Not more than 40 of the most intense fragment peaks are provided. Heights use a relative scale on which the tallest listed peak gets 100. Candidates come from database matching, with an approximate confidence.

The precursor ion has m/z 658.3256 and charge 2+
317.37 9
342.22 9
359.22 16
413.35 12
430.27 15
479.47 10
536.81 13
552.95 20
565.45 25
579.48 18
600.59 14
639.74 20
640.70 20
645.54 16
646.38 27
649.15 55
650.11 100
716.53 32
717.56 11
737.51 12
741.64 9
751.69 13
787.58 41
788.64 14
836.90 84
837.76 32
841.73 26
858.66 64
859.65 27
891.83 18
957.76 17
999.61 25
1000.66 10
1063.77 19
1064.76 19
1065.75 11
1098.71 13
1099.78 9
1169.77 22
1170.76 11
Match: WGDVAAHFDVAK
Match probability: 99%
Intensity explained: 48%; Cleavages seen: 9 of 11; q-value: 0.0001; Order taken from the database: G2-D3, F8-D9
Marked peaks:
317.37 9 y3
342.22 9 ?
359.22 16 b3
413.35 12 ?
430.27 15 ?
479.47 10 y9^2+
536.81 13 ?
552.95 20 ?
565.45 25 y11^2+
579.48 18 y5
600.59 14 b6
639.74 20 ?
640.70 20 ?
645.54 16 ?
646.38 27 ?
649.15 55 prec-18^2+
650.11 100 ?
716.53 32 y6
717.56 11 y6 iso1
737.51 12 b7
741.64 9 ?
751.69 13 ?
787.58 41 y7
788.64 14 y7 iso1
836.90 84 ?
837.76 32 ?
841.73 26 ?
858.66 64 y8
859.65 27 y8 iso1
891.83 18 ?
957.76 17 y9
999.61 25 b9
1000.66 10 b9 iso1
1063.77 19 ?
1064.76 19 ?
1065.75 11 ?
1098.71 13 b10
1099.78 9 b10 iso1
1169.77 22 b11
1170.76 11 b11 iso1

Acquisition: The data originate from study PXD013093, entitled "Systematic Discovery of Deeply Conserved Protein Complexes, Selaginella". The biological material was derived from Selaginella moellendorffii. Experimental condition: run type: fraction series; material: green tissue; extract: native protein extract, size exclusion chromatography; fraction: SEC fraction 26. Digest: trypsin. Instrument = Orbitrap Fusion Lumos. Expect fragment mass errors of up to 0.5 m/z.